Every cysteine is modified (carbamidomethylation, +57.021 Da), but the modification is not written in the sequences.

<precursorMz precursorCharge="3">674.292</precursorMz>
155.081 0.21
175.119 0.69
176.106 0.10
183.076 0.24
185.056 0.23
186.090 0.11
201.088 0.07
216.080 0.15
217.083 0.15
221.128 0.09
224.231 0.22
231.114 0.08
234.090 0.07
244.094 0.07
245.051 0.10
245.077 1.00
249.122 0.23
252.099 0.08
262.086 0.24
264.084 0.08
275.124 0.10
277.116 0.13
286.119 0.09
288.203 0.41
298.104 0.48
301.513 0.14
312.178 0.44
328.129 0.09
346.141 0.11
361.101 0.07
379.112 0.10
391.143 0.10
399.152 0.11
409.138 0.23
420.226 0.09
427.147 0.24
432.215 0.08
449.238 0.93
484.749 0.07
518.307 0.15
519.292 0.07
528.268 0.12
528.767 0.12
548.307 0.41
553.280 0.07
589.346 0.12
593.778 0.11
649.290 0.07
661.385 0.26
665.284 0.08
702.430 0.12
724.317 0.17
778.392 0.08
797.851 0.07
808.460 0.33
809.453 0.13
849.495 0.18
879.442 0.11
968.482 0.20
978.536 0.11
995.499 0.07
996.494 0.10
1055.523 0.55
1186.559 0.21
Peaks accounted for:
175.119,y1 +R
312.178,y2 +H
449.238,y3 +H
548.307,y4 +V
661.385,y5 +L
808.460,y6 +F
968.482,y7 +C
484.749,y7²⁺
1055.523,y8 +S
528.268,y8²⁺
1186.559,y9 +M
593.778,y9²⁺
724.317,y11²⁺ +TC
797.851,y12²⁺ +F
183.076,b2 +(pyro)-QA
298.104,b3 +D
427.147,b4 +E
432.215,y3-NH3
665.284,y10-NH3²⁺
409.138,b4-H2O
155.081,a2
399.152,a4
217.083,int. DE-CO
221.128,int. FT-CO
231.114,int. FT-H2O
234.090,int. TC-CO
245.077,int. DE
249.122,int. FT
262.086,int. TC
275.124,int. HH
277.116,int. EF
361.101,int. CMS-H2O
379.112,int. CMS
528.767,y8²⁺ iso1
Interpretation: (pyro)-QADEFTCMSCFLVHHR - confident
PTMs: cyclisation to pyroglutamate on the N-terminus; Chemical formula: C86H125N25O26S3; Backbone bonds with an ion: 13 of 15; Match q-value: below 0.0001; Protein match: DUF4193 domain-containing protein (OGH68_27990, A0ABY6IGF3); Protein positions: 66-81; Protein's organism: Streptomyces peucetius; Measured neutral mass: 2019.854 Da; Order not shown by the fragments: Q1-A2, T6-C7

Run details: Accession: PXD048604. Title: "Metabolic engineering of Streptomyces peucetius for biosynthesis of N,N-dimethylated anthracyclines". Organism(s): Streptomyces peucetius subsp. caesius. Proteins were cut into peptides with trypsin. Instrument: Q Exactive HF; fragmentation: HCD.